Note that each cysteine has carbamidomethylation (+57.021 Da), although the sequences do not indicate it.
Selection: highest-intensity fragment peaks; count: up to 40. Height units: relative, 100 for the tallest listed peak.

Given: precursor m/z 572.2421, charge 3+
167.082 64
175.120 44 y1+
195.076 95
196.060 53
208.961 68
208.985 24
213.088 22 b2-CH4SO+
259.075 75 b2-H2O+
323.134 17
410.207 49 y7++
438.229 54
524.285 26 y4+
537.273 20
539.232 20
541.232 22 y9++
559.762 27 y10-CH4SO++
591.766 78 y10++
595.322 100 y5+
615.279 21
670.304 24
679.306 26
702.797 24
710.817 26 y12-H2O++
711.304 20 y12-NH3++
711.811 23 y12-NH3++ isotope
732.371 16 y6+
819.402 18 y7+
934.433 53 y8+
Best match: EM[+15.9949]QQTM[+15.9949]DSHASVYR
Conf.: 99%
Other candidates: none in contention
Formula: C68H107N21O27S2
Intensity explained: 54%
Protein: Succinate dehydrogenase flavoprotein subunit (sdhA, A0A9R0U6C3)
Residues: 457-470
Organism: Amycolatopsis mediterranei
Order taken from the database: E1-Q4, S11-Y13

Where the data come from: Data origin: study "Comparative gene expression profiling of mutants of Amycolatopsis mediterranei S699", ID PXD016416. The sample was prepared from Amycolatopsis mediterranei S699. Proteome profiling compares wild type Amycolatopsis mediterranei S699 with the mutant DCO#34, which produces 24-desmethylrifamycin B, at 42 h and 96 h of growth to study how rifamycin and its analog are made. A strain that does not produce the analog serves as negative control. Experimental condition: material: cells. Cleaved with trypsin. The instrument in this experiment was Q Exactive.